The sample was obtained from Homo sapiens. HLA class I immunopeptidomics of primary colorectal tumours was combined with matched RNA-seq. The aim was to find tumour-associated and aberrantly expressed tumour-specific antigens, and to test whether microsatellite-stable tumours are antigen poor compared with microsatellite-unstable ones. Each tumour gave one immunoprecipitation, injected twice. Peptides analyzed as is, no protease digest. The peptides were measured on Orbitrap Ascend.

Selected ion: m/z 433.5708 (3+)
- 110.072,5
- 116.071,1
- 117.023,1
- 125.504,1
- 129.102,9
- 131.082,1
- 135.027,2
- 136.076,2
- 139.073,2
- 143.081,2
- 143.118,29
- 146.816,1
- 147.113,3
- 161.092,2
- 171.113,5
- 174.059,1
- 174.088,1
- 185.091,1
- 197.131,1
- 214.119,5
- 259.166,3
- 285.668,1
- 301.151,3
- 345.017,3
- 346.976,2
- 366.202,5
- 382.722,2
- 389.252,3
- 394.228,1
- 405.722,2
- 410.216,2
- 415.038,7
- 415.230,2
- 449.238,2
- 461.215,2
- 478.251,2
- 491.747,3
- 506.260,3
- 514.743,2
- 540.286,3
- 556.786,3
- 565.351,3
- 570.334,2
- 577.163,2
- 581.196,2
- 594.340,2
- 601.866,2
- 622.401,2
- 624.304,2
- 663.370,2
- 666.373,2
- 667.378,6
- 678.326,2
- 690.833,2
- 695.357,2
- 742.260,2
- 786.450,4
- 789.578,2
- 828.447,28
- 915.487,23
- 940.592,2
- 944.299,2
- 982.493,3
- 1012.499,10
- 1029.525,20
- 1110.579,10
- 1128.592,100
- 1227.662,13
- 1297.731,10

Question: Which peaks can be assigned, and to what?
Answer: 147.113 = y1 | 594.340 = y4 | 366.202 = y5++ | 828.447 = y6 | 915.487 = y7 | 1029.525 = y8 | 1128.592 = y9 | 1227.662 = y10 | 171.113 = b2 | 129.102 = y1-H2O | 449.238 = y7-H2O++ | 1012.499 = y8-NH3 | 506.260 = y8-H2O++ | 1110.579 = y9-H2O | 143.118 = a2 | 185.091 = internal-SP | 214.119 = internal-VN | 301.151 = internal-VNS | 478.251 = internal-SPHR | 110.072 = immonium H | 136.076 = immonium Y

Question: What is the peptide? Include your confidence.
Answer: AVVNSPHRQYK (almost certain, 99%)

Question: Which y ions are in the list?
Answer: y1, y4, y5, y6, y7, y8, y9 and y10.

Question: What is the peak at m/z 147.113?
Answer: m/z 147.113 represents y1, namely the last residue (K), charge 1+.

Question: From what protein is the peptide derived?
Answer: Solute carrier family 25 member 32 (SLC25A32, Q9H2D1), residues 154 to 164.